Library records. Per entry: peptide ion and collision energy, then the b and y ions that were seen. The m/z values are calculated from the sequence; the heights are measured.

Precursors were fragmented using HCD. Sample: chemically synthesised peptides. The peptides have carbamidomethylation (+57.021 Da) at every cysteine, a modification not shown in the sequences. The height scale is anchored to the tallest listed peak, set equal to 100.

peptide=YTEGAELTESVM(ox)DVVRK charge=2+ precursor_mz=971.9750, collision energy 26
265.118 ... 9 b2
303.214 ... 22 y2
402.282 ... 13 y3
501.351 ... 22 y4
522.219 ... 15 b5
651.262 ... 31 b6
711.369 ... 25 y12^2
746.887 ... 8 y13^2
763.413 ... 13 y6
764.346 ... 19 b7
775.398 ... 71 y14^2
839.919 ... 87 y15^2
862.482 ... 19 y7
865.394 ... 15 b8
890.443 ... 46 y16^2
898.922 ... 14 b16^2
949.514 ... 40 y8
994.436 ... 11 b9
1078.556 ... 36 y9
1179.604 ... 100 y10
1292.688 ... 61 y11
1421.730 ... 55 y12
1492.768 ... 13 y13
1549.789 ... 19 y14
1640.736 ... 10 b15
1678.832 ... 8 y15

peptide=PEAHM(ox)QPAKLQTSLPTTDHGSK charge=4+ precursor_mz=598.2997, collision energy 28
147.113 ... 3 y1
214.616 ... 1 y4^2
227.103 ... 4 b2
291.621 ... 1 b5^2
298.140 ... 2 b3
355.650 ... 6 b6^2
421.704 ... 100 y8^2
428.225 ... 9 y4
435.199 ... 2 b4
478.246 ... 6 y9^2
479.238 ... 15 b13^3
516.933 ... 8 b14^3
543.252 ... 4 y5
549.284 ... 2 b15^3
560.284 ... 3 b10^2
572.286 ... 2 y11^2
624.314 ... 4 b11^2
644.300 ... 11 y6
674.838 ... 7 b12^2
698.353 ... 2 y19^3
710.293 ... 9 b6
718.354 ... 36 b13^2
722.032 ... 8 y20^3
745.348 ... 13 y7
774.896 ... 33 b14^2
840.949 ... 3 y16^2
842.400 ... 83 y8
878.383 ... 3 b8
955.484 ... 2 y9
1006.477 ... 2 b9

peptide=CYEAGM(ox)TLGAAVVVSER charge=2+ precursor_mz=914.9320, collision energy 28
175.119 ... 10 y1
324.101 ... 35 b2
391.194 ... 33 y3
453.144 ... 49 b3
490.262 ... 26 y4
524.181 ... 16 b4
589.330 ... 31 y5
688.399 ... 7 y6
759.436 ... 26 y7
830.473 ... 17 y8
887.495 ... 100 y9
1000.579 ... 33 y10
1101.626 ... 41 y11
1248.662 ... 7 y12
1305.683 ... 34 y13
1376.720 ... 25 y14
1505.763 ... 16 y15

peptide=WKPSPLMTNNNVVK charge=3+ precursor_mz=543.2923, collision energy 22
147.113 ... 20 y1
246.181 ... 12 y2
298.663 ... 27 b5^2
315.182 ... 20 b2
344.193 ... 6 y6^2
345.250 ... 3 y3
355.205 ... 29 b6^2
394.717 ... 29 y7^2
420.725 ... 28 b7^2
459.293 ... 5 y4
460.237 ... 27 y8^2
471.249 ... 11 b8^2
499.266 ... 5 b4
528.271 ... 7 b9^2
565.305 ... 8 y10^2
573.336 ... 18 y5
585.292 ... 2 b10^2
596.319 ... 4 b5
642.314 ... 4 b11^2
657.348 ... 24 y12^2
687.378 ... 45 y6
691.848 ... 8 b12^2
709.403 ... 63 b6
721.395 ... 5 y13^2
741.382 ... 8 b13^2
788.426 ... 100 y7
840.444 ... 17 b7
919.467 ... 48 y8
941.491 ... 3 b8
1032.551 ... 3 y9

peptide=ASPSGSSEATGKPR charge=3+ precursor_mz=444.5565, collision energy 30
159.076 ... 19 b2
175.119 ... 4 y1
229.148 ... 4 y4^2
272.172 ... 21 y2
279.672 ... 11 y5^2
315.190 ... 14 y6^2
379.711 ... 2 y7^2
400.267 ... 4 y3
423.227 ... 11 y8^2
457.288 ... 32 y4
466.743 ... 12 y9^2
495.254 ... 42 y10^2
538.770 ... 100 y11^2
558.336 ... 30 y5
587.297 ... 53 y12^2
629.373 ... 22 y6
630.813 ... 2 y13^2
758.416 ... 8 y7
774.326 ... 1 b9
845.448 ... 8 y8
932.480 ... 4 y9
989.501 ... 8 y10
1076.533 ... 10 y11

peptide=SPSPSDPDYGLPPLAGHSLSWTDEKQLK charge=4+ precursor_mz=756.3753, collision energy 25
147.113 ... 2 y1
185.092 ... 3 b2
260.197 ... 1 y2
272.124 ... 2 b3
323.200 ... 1 y5^2
380.714 ... 1 y6^2
388.255 ... 1 y3
431.237 ... 2 y7^2
516.350 ... 2 y4
524.277 ... 1 y8^2
567.793 ... 1 y9^2
571.236 ... 7 b6
571.637 ... 1 y15^3
603.988 ... 4 y16^3
624.335 ... 1 y10^2
636.339 ... 100 y17^3
645.393 ... 3 y5
667.851 ... 1 y11^2
674.034 ... 1 y18^3
736.381 ... 2 y12^2
747.395 ... 2 y20^3
760.420 ... 3 y6
764.891 ... 3 y13^2
783.316 ... 10 b8
800.410 ... 4 y14^2
818.088 ... 1 y22^3
856.952 ... 3 y15^2
861.468 ... 3 y7
885.441 ... 1 y24^3
905.478 ... 29 y16^2
917.792 ... 1 y25^3
946.379 ... 2 b9
954.005 ... 72 y17^2
959.463 ... 1 b27^3
1003.400 ... 29 b10
1010.547 ... 1 y18^2
1039.057 ... 3 y19^2
1047.547 ... 1 y8
1116.484 ... 22 b11
1120.589 ... 1 y20^2
1134.579 ... 2 y9
1226.629 ... 1 y22^2
1247.663 ... 1 y10
1334.695 ... 1 y11

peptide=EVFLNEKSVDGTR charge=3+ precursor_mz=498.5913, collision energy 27
175.119 ... 3 y1
224.611 ... 1 y4^2
229.118 ... 9 b2
274.145 ... 1 y5^2
276.167 ... 1 y2
333.188 ... 23 y3
376.187 ... 1 b3
381.709 ... 8 y7^2
446.230 ... 9 y8^2
448.215 ... 31 y4
503.252 ... 90 y9^2
547.283 ... 8 y5
559.794 ... 69 y10^2
633.328 ... 100 y11^2
634.315 ... 43 y6
682.862 ... 4 y12^2
732.356 ... 1 b6
762.410 ... 7 y7
891.453 ... 3 y8
1005.496 ... 4 y9

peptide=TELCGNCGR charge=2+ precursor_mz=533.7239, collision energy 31
175.119 ... 8 y1
231.098 ... 89 b2
232.140 ... 3 y2
344.182 ... 10 b3
362.137 ... 17 y6^2
392.171 ... 5 y3
418.679 ... 10 y7^2
506.214 ... 3 y4
563.235 ... 65 y5
723.266 ... 100 y6
836.350 ... 88 y7
965.393 ... 3 y8

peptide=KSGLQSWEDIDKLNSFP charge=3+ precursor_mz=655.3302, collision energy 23
116.071 ... 100 y1
216.134 ... 2 b2
263.139 ... 5 y2
514.298 ... 6 b5
516.243 ... 3 b9^2
601.330 ... 5 b6
750.888 ... 5 b13^2
787.410 ... 6 b7
807.910 ... 7 b14^2
820.420 ... 3 y7
846.417 ... 7 y14^2
851.426 ... 37 b15^2
916.452 ... 26 b8
924.960 ... 44 b16^2
1031.479 ... 6 b9
1144.563 ... 6 b10
1259.590 ... 4 b11

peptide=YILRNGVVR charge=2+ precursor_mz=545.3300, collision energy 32
175.119 ... 100 y1
274.187 ... 7 y2
277.155 ... 27 b2
350.714 ... 6 y6^2
390.239 ... 3 b3
407.256 ... 7 y7^2
430.277 ... 8 y4
544.320 ... 20 y5
546.340 ... 7 b4
660.383 ... 6 b5
717.404 ... 9 b6
816.473 ... 30 b7
915.541 ... 36 b8

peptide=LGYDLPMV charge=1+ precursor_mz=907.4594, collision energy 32
171.113 ... 8 b2
249.127 ... 26 y2
334.176 ... 7 b3
346.180 ... 100 y3
449.203 ... 56 b4
459.264 ... 6 y4
562.287 ... 5 b5

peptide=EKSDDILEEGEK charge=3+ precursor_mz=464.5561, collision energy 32
147.113 ... 35 y1
173.092 ... 5 b3^2
258.145 ... 19 b2
276.155 ... 7 y2
288.119 ... 2 b5^2
333.177 ... 47 y3
345.177 ... 2 b3
352.677 ... 6 y6^2
401.203 ... 1 b7^2
409.219 ... 3 y7^2
460.204 ... 8 b4
462.219 ... 47 y4
575.231 ... 59 b5
591.262 ... 100 y5
688.315 ... 24 b6
704.346 ... 65 y6

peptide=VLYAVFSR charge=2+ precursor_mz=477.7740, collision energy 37
175.119 ... 19 y1
213.160 ... 24 b2
254.648 ... 1 y4^2
262.151 ... 6 y2
376.223 ... 2 b3
409.219 ... 17 y3
447.260 ... 1 b4
508.288 ... 30 y4
579.325 ... 53 y5
742.388 ... 100 y6
855.472 ... 15 y7